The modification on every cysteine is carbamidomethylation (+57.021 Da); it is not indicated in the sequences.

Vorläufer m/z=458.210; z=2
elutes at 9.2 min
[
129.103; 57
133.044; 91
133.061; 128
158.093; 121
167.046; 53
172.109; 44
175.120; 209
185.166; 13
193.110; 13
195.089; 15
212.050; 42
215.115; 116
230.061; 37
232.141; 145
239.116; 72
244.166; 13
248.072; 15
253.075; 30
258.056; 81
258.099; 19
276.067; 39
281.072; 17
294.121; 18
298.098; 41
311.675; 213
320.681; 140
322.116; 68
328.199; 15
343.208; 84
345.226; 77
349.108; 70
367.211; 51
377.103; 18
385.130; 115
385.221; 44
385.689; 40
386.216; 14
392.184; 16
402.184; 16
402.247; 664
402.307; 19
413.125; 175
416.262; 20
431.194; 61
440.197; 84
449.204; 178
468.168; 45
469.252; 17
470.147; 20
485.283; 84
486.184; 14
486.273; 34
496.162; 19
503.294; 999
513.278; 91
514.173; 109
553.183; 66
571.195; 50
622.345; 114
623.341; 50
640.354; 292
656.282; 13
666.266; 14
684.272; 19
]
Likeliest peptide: [Formyl]-SCHTGLGR
Probability correct: 90%
PTMs: formylation on the N-terminus
Molecular formula: C35H58N14O13S
Calculated monoisotopic mass: 914.4028 Da
Share of listed intensity explained: 77%
Backbone bonds with an ion: 6 of 7
Order not fixed by the main ion series: S1-C2
Marked peaks: 175.120 -> y1, 232.141 -> y2, 345.226 -> y3, 402.247 -> y4, 503.294 -> y5, 640.354 -> y6, 320.681 -> y6 2+, 276.067 -> b2, 413.125 -> b3, 514.173 -> b4, 571.195 -> b5, 158.093 -> y1-NH3, 215.115 -> y2-NH3, 328.199 -> y3-NH3, 385.221 -> y4-NH3, 485.283 -> y5-H2O, 486.273 -> y5-NH3, 622.345 -> y6-H2O, 311.675 -> y6-H2O 2+, 392.184 -> y7-NH3 2+, 258.056 -> b2-H2O, 496.162 -> b4-H2O, 553.183 -> b5-H2O, 666.266 -> b6-H2O, 248.072 -> a2, 385.130 -> a3, 449.204 -> precursor-H2O 2+, 239.116 -> int(HT), 298.098 -> int(CH), 133.044 -> Imm-C(cam)

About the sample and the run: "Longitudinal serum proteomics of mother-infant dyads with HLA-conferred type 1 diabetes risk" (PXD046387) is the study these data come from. The sample analysed here came from Homo sapiens. Conditions of this sample: material: serum; clinical group: HLA-conferred type 1 diabetes risk. Enzymatic digestion was performed using trypsin. For these measurements the instrument was Q Exactive HF and fragmentation was done by HCD.